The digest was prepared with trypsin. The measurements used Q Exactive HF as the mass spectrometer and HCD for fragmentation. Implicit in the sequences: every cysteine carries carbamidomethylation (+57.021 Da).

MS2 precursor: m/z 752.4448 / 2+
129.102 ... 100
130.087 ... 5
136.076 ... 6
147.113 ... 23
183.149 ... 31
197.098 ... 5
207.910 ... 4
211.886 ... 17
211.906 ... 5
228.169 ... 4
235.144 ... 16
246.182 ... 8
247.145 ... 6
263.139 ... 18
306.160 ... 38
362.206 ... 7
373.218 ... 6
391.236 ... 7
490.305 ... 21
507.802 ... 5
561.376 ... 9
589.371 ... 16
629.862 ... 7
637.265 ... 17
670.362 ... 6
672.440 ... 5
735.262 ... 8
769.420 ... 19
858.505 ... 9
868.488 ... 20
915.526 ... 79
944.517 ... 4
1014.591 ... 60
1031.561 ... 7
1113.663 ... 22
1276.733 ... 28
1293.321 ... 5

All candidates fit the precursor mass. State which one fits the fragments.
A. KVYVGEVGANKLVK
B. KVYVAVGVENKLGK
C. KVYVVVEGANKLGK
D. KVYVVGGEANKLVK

(D)
Matching b and y ions: 11 for A, 8 for B, 10 for C and 14 for D.

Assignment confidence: very strong, 99%
Assigned peaks: 129.10 is y1-H2O; 915.53 is y9; 1014.59 is y10; 1276.73 is y12; 147.11 is y1; 1113.66 is y11; 490.31 is b4; 263.14 is internal VY; 589.37 is b5; 235.14 is internal VY-CO; 858.51 is y8; 561.38 is a5; 246.18 is y2; 629.86 is b12^2+; 362.21 is internal VYV; 391.24 is b3; 136.08 is immonium Y; 507.80 is y10^2+; 672.44 is y6; 130.09 is y1-NH3; 228.17 is b2